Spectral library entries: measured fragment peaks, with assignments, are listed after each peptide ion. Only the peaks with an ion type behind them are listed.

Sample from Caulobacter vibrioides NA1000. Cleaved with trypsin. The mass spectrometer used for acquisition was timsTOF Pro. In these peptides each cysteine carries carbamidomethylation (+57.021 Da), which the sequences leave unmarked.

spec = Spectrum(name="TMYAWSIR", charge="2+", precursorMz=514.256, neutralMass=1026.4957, m_z=[205.100, 271.177, 375.234, 396.156, 398.211, 543.300, 561.313, 615.327, 632.350, 795.413, 926.457], abundance=[36, 17, 89, 77, 19, 16, 402, 21, 467, 999, 51], annotation=["a2", "y2-NH3", "y3", "b3", "y6++", "y4-H2O", "y4", "y5-NH3", "y5", "y6", "y7"])
Assignment confidence: 99%

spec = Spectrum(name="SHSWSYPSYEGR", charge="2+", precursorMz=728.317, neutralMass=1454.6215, m_z=[197.105, 225.100, 312.133, 470.216, 498.210, 524.251, 567.231, 675.795, 708.327, 719.303, 719.817, 748.307, 871.397, 932.378, 958.420, 1144.500, 1231.536, 1368.609, 1455.630], abundance=[18, 57, 44, 16, 25, 10, 60, 11, 132, 164, 55, 34, 40, 13, 83, 75, 123, 52, 999], annotation=["a2", "b2", "b3", "a4", "b4", "y4", "b5-H2O", "y11-H2O++", "y6", "prec-H2O++", "prec-NH3++", "b6", "y7", "b8", "y8", "y9", "y10", "y11", "prec"])
Assignment confidence: 99%

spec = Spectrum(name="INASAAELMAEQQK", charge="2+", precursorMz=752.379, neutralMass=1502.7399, m_z=[228.134, 299.172, 314.171, 385.220, 386.202, 403.227, 439.229, 440.213, 460.183, 510.273, 511.251, 528.278, 532.272, 603.306, 629.803, 638.819, 640.296, 657.315, 734.348, 770.406, 847.431, 901.442, 976.473, 1047.511, 1101.516, 1118.556, 1205.583, 1276.631, 1390.677, 1503.745], abundance=[26, 59, 22, 23, 36, 127, 35, 33, 22, 45, 68, 107, 56, 266, 32, 43, 67, 107, 308, 92, 282, 35, 256, 265, 37, 134, 187, 34, 26, 999], annotation=["b2", "b3", "int. AEL", "y3-H2O", "b4", "y3", "b5-H2O", "b5-NH3", "int. MAEQ", "b6-H2O", "b6-NH3", "b6", "y4", "y5", "y12-H2O++", "y12++", "b7-NH3", "b7", "y6", "b8", "y7", "b9", "y8", "y9", "b11", "y10", "y11", "y12", "y13", "prec"])
Assignment confidence: 99%

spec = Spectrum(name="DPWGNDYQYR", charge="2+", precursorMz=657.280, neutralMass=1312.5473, m_z=[338.183, 399.162, 466.244, 551.237, 629.298, 648.273, 744.332, 858.374, 915.395, 1084.449, 1101.471, 1181.520, 1198.530, 1313.555], abundance=[97, 187, 66, 106, 253, 143, 76, 152, 999, 189, 127, 336, 339, 634], annotation=["y2", "b3", "y3", "y8++", "y4", "prec-H2O++", "y5", "y6", "y7", "y8-NH3", "y8", "y9-NH3", "y9", "prec"])
Assignment confidence: 99%